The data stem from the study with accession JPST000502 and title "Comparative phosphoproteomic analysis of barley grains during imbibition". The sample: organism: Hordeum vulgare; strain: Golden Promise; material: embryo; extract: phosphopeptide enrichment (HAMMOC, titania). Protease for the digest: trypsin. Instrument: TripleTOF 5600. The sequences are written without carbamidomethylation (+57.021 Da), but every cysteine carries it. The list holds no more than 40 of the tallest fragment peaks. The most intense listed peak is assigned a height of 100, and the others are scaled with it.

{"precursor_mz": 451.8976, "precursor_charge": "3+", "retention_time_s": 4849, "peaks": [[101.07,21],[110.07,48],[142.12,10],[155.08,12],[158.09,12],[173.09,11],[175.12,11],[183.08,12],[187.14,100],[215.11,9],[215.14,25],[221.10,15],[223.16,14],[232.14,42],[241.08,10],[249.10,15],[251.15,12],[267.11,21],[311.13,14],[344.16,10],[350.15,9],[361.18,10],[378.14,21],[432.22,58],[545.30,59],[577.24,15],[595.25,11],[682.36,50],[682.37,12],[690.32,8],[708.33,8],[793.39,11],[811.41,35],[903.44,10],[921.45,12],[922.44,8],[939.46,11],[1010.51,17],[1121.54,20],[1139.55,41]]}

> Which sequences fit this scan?
#1 TLEAQEHLAEGR 99%

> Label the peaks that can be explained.
Imm-Q: 101.07
Imm-H: 110.07
y_1-NH3: 158.09
y_1: 175.12
a_2: 187.14
b_2: 215.14
internal-HL-CO: 223.16
y_2: 232.14
internal-EH-H2O: 249.10
internal-HL: 251.15
internal-EH: 267.11
y_3-NH3: 344.16
y_3: 361.18
y_4: 432.22
y_5: 545.30
y_6: 682.36
y_7-H2O: 793.39
y_7: 811.41
y_8-H2O: 921.45
y_8-NH3: 922.44
y_8: 939.46
y_9: 1010.51
y_10-H2O: 1121.54
y_10: 1139.55

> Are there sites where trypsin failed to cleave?
Zero.

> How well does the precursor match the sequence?
Taking 451.8968 as the calculated m/z, the error equals +1.9 ppm.

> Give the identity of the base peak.
m/z 187.14 represents a_2, namely the first 2 residues (TL), charge 1+, minus CO.

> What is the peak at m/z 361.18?
The ion y_3 gives the peak at m/z 361.18; it corresponds to the last 3 residues (EGR), charge 1+.